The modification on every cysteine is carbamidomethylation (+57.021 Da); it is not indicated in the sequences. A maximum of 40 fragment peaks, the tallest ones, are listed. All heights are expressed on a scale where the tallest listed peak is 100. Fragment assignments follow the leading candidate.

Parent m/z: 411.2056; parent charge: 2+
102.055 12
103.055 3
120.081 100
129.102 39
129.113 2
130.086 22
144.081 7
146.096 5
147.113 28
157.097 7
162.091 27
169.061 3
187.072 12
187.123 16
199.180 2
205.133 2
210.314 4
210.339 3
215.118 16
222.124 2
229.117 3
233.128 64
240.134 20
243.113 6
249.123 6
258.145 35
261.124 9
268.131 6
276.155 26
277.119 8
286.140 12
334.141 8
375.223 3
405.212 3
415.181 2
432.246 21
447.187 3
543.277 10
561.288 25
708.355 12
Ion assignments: [(102.055, "imm(E)"), (120.081, "imm(F)"), (129.102, "y1-H2O"), (130.086, "y1-NH3"), (147.113, "y1"), (157.097, "internal GV"), (169.061, "internal EG-H2O"), (187.072, "internal EG"), (229.117, "internal VE"), (233.128, "a2"), (243.113, "b2-H2O"), (249.123, "internal FE-CO"), (258.145, "y2-H2O"), (261.124, "b2"), (268.131, "internal EGV-H2O"), (276.155, "y2"), (277.119, "internal FE"), (286.140, "internal EGV"), (334.141, "internal FEG"), (375.223, "y3"), (415.181, "internal EGVE"), (432.246, "y4"), (447.187, "b4"), (543.277, "y5-H2O"), (561.288, "y5"), (708.355, "y6")]
Best hit: [Acetyl]-AFEGVEK
Est. probability: 85%
Chemical formula: C37H56N8O13
Bond coverage: 6 of 6
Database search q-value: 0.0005

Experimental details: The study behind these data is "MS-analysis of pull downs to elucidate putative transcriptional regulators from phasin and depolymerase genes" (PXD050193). The sample originates from Cupriavidus necator H16. Biotinylated promoter DNA on streptavidin magnetic beads pulled down proteins from French-press lysates. Eluates were separated by SDS-PAGE, then in-gel reduced, alkylated and trypsin-digested, and desalted on C18 StageTips. Analysis used a 50 cm C18 nanoLC column on a Q Exactive HF, DDA top10 HCD. Sample conditions: strain: Re2058/pCB113 (derived from H16); material: promoter pull-down eluate from crude protein extract; medium: mineral salts medium with canola oil and urea; treatment: promoter DNA pull-down. The digesting enzyme was trypsin. Data acquired on Q Exactive HF. Where isotope peaks gave a fragment's charge, it was converted to its singly charged m/z.